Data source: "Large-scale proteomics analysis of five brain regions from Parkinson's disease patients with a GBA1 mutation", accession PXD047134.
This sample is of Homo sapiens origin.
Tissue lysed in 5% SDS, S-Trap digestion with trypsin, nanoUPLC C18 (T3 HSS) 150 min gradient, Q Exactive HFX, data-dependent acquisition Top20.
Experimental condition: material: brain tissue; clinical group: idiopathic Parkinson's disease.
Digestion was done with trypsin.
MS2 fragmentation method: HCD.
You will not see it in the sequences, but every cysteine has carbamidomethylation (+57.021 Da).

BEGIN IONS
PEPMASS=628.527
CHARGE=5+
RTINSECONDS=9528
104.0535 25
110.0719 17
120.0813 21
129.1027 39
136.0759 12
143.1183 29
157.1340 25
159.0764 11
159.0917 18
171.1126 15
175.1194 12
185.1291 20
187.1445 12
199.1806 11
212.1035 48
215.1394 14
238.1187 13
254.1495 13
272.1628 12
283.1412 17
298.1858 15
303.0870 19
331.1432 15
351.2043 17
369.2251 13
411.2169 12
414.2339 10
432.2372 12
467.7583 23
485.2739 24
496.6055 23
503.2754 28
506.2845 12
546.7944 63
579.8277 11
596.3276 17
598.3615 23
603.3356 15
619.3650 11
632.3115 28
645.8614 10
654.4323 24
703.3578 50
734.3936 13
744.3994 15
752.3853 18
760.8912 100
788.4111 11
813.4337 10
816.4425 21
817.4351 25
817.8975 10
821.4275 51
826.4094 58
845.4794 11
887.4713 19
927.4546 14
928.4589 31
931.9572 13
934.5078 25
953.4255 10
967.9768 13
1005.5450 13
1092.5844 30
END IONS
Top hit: not identified